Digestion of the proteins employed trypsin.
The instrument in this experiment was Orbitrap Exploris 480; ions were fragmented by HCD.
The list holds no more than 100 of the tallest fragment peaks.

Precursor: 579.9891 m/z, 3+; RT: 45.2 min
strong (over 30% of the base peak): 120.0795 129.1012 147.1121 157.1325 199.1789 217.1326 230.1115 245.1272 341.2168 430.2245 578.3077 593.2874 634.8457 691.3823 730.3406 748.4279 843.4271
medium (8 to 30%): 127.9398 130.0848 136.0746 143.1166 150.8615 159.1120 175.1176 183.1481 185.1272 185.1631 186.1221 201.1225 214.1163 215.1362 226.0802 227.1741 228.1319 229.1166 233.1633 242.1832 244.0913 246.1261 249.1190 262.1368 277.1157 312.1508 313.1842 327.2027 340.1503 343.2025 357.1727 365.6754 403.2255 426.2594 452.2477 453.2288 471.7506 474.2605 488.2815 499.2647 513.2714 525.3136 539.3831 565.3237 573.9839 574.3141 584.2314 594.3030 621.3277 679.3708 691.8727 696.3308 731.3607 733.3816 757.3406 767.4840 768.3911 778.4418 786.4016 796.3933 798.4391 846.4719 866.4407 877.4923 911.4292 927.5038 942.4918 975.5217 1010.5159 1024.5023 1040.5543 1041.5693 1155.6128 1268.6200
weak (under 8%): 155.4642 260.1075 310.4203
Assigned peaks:
129.1012: y(1)-H2O
430.2245: y(4)
730.3406: y(6)
843.4271: y(7)
147.1121: y(1)
341.2168: int(LIN)
578.3077: y(10)++
634.8457: y(11)++
593.2874: y(5)
691.3823: y(12)++
942.4918: y(8)
136.0746: imm Y
574.3141: precursor-NH3+++
244.0913: b(2)
262.1368: y(2)
365.6754: y(6)++
573.9839: precursor-H2O+++
130.0848: y(1)-NH3
679.3708: b(6)-H2O
565.3237: b(5)-H2O
340.1503: b(3)-NH3
471.7506: y(8)++
1041.5693: y(9)
778.4418: b(7)-H2O
1155.6128: y(10)
226.0802: b(2)-H2O
452.2477: b(4)-H2O
453.2288: b(4)-NH3
357.1727: b(3)
313.1842: int(NVV)
Candidates:
* QDILINVVIHYPADK 99%
Modifications: none | Chemical formula: C80H128N20O23 | Calculated monoisotopic mass: 1736.9461 Da | Precursor mass error: -0.4 ppm | Explained intensity: 43% | Bond coverage: 12 of 14 | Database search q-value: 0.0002 | Order not shown by the fragments: Q1-D2, P12-A13